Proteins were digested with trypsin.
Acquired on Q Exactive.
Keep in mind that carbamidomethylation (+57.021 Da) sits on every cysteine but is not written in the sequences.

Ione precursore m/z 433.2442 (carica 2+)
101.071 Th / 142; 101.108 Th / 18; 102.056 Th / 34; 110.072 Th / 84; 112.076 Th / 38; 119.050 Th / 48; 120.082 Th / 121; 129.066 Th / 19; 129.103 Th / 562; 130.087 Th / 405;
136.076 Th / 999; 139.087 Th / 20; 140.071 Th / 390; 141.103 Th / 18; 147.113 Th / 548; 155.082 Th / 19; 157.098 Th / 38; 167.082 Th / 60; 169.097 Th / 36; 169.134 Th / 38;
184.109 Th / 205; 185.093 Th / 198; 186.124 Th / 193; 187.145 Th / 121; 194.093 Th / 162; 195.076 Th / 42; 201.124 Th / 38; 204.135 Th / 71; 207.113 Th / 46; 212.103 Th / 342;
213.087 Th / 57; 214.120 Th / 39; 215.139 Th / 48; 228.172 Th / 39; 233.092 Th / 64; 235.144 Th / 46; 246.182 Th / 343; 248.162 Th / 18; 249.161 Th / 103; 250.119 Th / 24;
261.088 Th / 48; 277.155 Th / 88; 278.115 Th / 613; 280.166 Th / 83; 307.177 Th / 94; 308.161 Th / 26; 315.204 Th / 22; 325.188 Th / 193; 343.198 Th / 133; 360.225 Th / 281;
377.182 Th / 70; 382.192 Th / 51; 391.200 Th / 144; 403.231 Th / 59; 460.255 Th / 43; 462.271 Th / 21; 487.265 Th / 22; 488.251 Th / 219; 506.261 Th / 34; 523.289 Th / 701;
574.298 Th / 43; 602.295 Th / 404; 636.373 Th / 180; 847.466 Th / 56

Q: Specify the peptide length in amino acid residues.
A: 7 residues.

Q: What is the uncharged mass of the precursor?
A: Neutral mass = 2 × (m/z − 1.00728) = 864.474 Da.

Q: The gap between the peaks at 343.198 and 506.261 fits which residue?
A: The match is tyrosine (Y): gap 163.063, residue mass 163.063.

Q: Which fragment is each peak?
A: 101.071 is a1, 101.108 is K immonium, 129.103 is y1-H2O, 130.087 is y1-NH3, 136.076 is Y immonium, 147.113 is y1, 186.124 is internal NV-CO, 187.145 is internal TI-CO, 212.103 is b2-H2O, 213.087 is b2-NH3, 214.120 is internal NV, 215.139 is internal TI, 228.172 is y2-H2O, 246.182 is y2, 249.161 is internal IY-CO, 250.119 is internal YN-CO, 277.155 is internal IY, 278.115 is internal YN, 315.204 is a3, 325.188 is b3-H2O, 343.198 is b3, 360.225 is y3, 377.182 is internal YNV, 391.200 is internal IYN, 488.251 is b4-H2O, 506.261 is b4, 523.289 is y4, 602.295 is b5-H2O, 636.373 is y5

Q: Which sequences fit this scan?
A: {"QTIYNVK": "99%"}

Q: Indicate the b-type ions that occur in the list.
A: b3 and b4.

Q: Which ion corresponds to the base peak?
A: Assignment for m/z 136.076: Y immonium, i.e. the immonium ion of tyrosine.

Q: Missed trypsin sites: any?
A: Zero missed sites.